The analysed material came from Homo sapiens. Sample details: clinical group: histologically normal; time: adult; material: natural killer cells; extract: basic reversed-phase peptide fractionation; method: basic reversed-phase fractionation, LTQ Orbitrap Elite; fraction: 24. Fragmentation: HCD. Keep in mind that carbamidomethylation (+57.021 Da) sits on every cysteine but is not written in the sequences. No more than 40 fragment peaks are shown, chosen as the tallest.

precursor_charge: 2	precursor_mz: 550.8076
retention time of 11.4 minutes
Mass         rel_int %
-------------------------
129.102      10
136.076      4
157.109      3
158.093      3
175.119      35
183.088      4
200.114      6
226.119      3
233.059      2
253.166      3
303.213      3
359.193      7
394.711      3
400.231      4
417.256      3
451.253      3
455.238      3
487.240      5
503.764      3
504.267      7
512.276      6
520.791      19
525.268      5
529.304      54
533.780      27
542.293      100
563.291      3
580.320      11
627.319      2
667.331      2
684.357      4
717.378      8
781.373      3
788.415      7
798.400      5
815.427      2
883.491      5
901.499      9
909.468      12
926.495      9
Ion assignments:
  175.119 y1 +R
  303.213 y2 +K
  417.256 y3 +N
  580.320 y4 +Y
  717.378 y5 +H
  359.193 y5 2+
  788.415 y6 +A
  394.711 y6 2+
  901.499 y7 +L
  451.253 y7 2+
  200.114 b1 +[Carbamyl]-R
  684.357 b5
  798.400 b6 +N
  926.495 b7 +K
  157.109 y1-H2O
  158.093 y1-NH3
  400.231 y3-NH3
  563.291 y4-NH3
  504.267 b4-NH3
  667.331 b5-NH3
  781.373 b6-NH3
  909.468 b7-NH3
  455.238 b7-NH3 2+
  542.293 parent-NH3 2+
  136.076 imm Y
Top candidate: [Carbamyl]-RLAHYNKR 99%
Modifications: carbamylation on the N-terminus | Chemical formula: C47H77N19O12 | Theoretical neutral mass: 1099.5999 Da | Precursor error: +0.7 ppm | Share of listed intensity explained: 63% | Measured neutral mass: 1099.601 Da